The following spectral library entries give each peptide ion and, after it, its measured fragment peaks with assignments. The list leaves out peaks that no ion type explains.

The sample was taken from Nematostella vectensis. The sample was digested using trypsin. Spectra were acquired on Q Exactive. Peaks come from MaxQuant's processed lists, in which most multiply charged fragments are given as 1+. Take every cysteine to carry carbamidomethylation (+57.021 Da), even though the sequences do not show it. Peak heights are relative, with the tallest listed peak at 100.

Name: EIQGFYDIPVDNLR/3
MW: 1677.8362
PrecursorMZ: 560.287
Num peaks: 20
120.081 20 immonium F
136.076 13 immonium Y
169.134 8 internal PV-CO
175.119 7 y1
177.102 1 internal GF-CO
197.129 6 internal PV
205.097 1 internal GF
215.138 5 a2
225.123 1 b2-H2O
279.098 4 internal YD
333.157 1 internal QGF
353.182 7 b3-H2O
402.246 7 y3
410.204 9 b4-H2O
517.272 18 y4
557.274 2 b5-H2O
575.278 2 b5
616.339 16 y5
713.394 100 y6
853.371 1 b7
ID confidence: secure, 99%

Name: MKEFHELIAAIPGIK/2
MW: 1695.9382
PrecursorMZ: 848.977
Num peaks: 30
129.102 17 y1-H2O
130.086 5 y1-NH3
147.113 7 y1
155.081 12 internal PG
260.144 4 b2
260.197 3 y2
268.165 8 internal IPG
285.134 4 internal FH
317.217 4 y3
389.186 7 b3
396.261 3 y4-H2O
414.271 100 y4
527.354 6 y5
536.253 4 b4
598.396 4 y6
645.321 3 a5
669.432 10 y7
673.312 7 b5
782.519 7 y8
802.351 7 b6
915.435 9 b7
1024.642 10 y10
1028.524 11 b8
1099.561 9 b9
1161.700 16 y11
1170.598 34 b10
1283.680 45 b11
1308.760 3 y12
1419.796 3 y13-H2O
1437.795 9 y13
ID confidence: secure, 99%